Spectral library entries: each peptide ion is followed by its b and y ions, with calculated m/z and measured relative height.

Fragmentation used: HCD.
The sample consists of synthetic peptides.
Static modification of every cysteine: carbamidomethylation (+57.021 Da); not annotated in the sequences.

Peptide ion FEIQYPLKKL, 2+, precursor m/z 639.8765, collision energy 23
    (132.102,3%) (y1)
    (260.197,42%) (y2)
    (277.118,100%) (b2)
    (388.292,12%) (y3)
    (390.202,24%) (b3)
    (445.279,3%) (y7²⁺)
    (501.821,98%) (y8²⁺)
    (518.261,24%) (b4)
    (566.342,22%) (y9²⁺)
    (574.329,47%) (b9²⁺)
    (598.429,65%) (y5)
    (681.324,32%) (b5)
    (761.492,59%) (y6)
    (778.377,4%) (b6)
    (889.551,50%) (y7)
    (891.461,10%) (b7)
    (1002.635,62%) (y8)
    (1019.556,15%) (b8)
    (1131.677,5%) (y9)
    (1147.651,3%) (b9)

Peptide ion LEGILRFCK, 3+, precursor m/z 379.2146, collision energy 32
    (147.113,29%) (y1)
    (243.134,12%) (b2)
    (300.155,7%) (b3)
    (305.660,2%) (y4²⁺)
    (307.143,30%) (y2)
    (362.202,20%) (y5²⁺)
    (418.744,15%) (y6²⁺)
    (447.255,66%) (y7²⁺)
    (454.212,17%) (y3)
    (511.776,16%) (y8²⁺)
    (610.313,43%) (y4)
    (723.397,100%) (y5)
    (836.481,10%) (y6)
    (893.503,18%) (y7)

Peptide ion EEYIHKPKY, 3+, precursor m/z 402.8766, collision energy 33
    (182.081,50%) (y1)
    (259.092,5%) (b2)
    (268.166,3%) (y4²⁺)
    (310.176,29%) (y2)
    (336.695,100%) (y5²⁺)
    (393.237,42%) (y6²⁺)
    (407.229,92%) (y3)
    (474.769,21%) (y7²⁺)
    (513.274,9%) (b8²⁺)
    (535.324,50%) (y4)
    (539.290,6%) (y8²⁺)
    (672.383,38%) (y5)
    (785.467,9%) (y6)

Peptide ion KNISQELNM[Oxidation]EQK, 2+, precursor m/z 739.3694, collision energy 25
    (147.113,26%) (y1)
    (243.145,19%) (b2)
    (275.171,42%) (y2)
    (356.229,54%) (b3)
    (404.214,11%) (y3)
    (443.261,18%) (b4)
    (537.766,4%) (b9²⁺)
    (551.249,14%) (y4)
    (561.758,2%) (y9²⁺)
    (571.320,20%) (b5)
    (602.287,10%) (b10²⁺)
    (665.292,41%) (y5)
    (666.317,15%) (b11²⁺)
    (675.322,28%) (y11²⁺)
    (700.362,27%) (b6)
    (778.376,41%) (y6)
    (813.446,27%) (b7)
    (907.419,41%) (y7)
    (927.489,15%) (b8)
    (1035.478,26%) (y8)
    (1074.525,13%) (b9)
    (1122.510,100%) (y9)
    (1203.567,35%) (b10)
    (1235.594,48%) (y10)
    (1331.626,23%) (b11)
    (1349.637,58%) (y11)

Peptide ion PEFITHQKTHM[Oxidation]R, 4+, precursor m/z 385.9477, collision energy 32
    (175.119,64%) (y1)
    (227.103,100%) (b2)
    (280.634,10%) (y4²⁺)
    (318.496,10%) (y7³⁺)
    (322.154,21%) (y2)
    (352.179,9%) (y8³⁺)
    (363.184,8%) (b6²⁺)
    (374.171,80%) (b3)
    (408.711,8%) (y6²⁺)
    (459.213,24%) (y3)
    (477.240,55%) (y7²⁺)
    (487.255,39%) (b4)
    (527.764,76%) (y8²⁺)
    (560.261,35%) (y4)
    (584.306,32%) (y9²⁺)
    (688.356,37%) (y5)
    (816.414,25%) (y6)

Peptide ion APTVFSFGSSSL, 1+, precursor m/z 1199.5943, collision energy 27
    (169.097,10%) (b2)
    (219.134,6%) (y2)
    (270.145,34%) (b3)
    (306.166,5%) (y3)
    (369.213,70%) (b4)
    (393.198,5%) (y4)
    (450.219,22%) (y5)
    (516.282,100%) (b5)
    (597.288,75%) (y6)
    (603.314,78%) (b6)
    (684.320,82%) (y7)
    (750.382,67%) (b7)
    (807.404,57%) (b8)
    (831.388,86%) (y8)
    (894.436,58%) (b9)
    (930.457,20%) (y9)
    (981.468,35%) (b10)
    (1031.504,7%) (y10)
    (1068.500,31%) (b11)
    (1128.557,22%) (y11)

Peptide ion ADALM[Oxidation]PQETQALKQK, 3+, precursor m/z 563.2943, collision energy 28
    (147.113,2%) (y1)
    (187.071,12%) (b2)
    (258.108,16%) (b3)
    (275.171,2%) (y2)
    (294.197,1%) (y5²⁺)
    (358.227,1%) (y6²⁺)
    (371.193,5%) (b4)
    (403.266,2%) (y3)
    (408.751,1%) (y7²⁺)
    (473.272,1%) (y8²⁺)
    (516.350,2%) (y4)
    (518.228,6%) (b5)
    (537.301,3%) (y9²⁺)
    (585.828,100%) (y10²⁺)
    (587.388,3%) (y5)
    (615.281,1%) (b6)
    (659.345,51%) (y11²⁺)
    (707.356,1%) (b13²⁺)
    (715.446,1%) (y6)
    (715.887,16%) (y12²⁺)
    (751.406,22%) (y13²⁺)
    (808.919,10%) (y14²⁺)
    (816.494,2%) (y7)
    (945.536,3%) (y8)
    (1073.595,1%) (y9)
    (1170.648,9%) (y10)

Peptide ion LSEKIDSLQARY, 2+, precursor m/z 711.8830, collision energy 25
    (182.081,10%) (y1)
    (201.123,5%) (b2)
    (330.166,8%) (b3)
    (338.182,6%) (y2)
    (409.219,10%) (y3)
    (458.261,22%) (b4)
    (537.278,16%) (y4)
    (547.304,41%) (y9²⁺)
    (571.345,40%) (b5)
    (611.825,37%) (y10²⁺)
    (621.346,19%) (b11²⁺)
    (650.362,10%) (y5)
    (655.341,47%) (y11²⁺)
    (686.372,26%) (b6)
    (737.394,38%) (y6)
    (773.404,4%) (b7)
    (852.421,100%) (y7)
    (886.488,7%) (b8)
    (965.505,89%) (y8)
    (1014.547,6%) (b9)
    (1085.584,4%) (b10)
    (1093.600,17%) (y9)
    (1222.643,7%) (y10)

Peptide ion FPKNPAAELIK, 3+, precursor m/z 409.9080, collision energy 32
    (147.113,47%) (y1)
    (245.128,7%) (b2)
    (260.197,45%) (y2)
    (287.184,1%) (y5²⁺)
    (292.663,12%) (b5²⁺)
    (328.182,4%) (b6²⁺)
    (371.229,12%) (y7²⁺)
    (373.223,15%) (b3)
    (373.281,28%) (y3)
    (428.222,1%) (b8²⁺)
    (487.266,100%) (b4)
    (492.298,6%) (y9²⁺)
    (502.324,21%) (y4)
    (540.824,11%) (y10²⁺)
    (573.361,95%) (y5)
    (584.319,4%) (b5)
    (644.398,18%) (y6)
    (655.356,3%) (b6)
    (726.393,2%) (b7)
    (741.451,35%) (y7)
    (855.493,23%) (y8)
    (968.520,2%) (b9)
    (983.588,3%) (y9)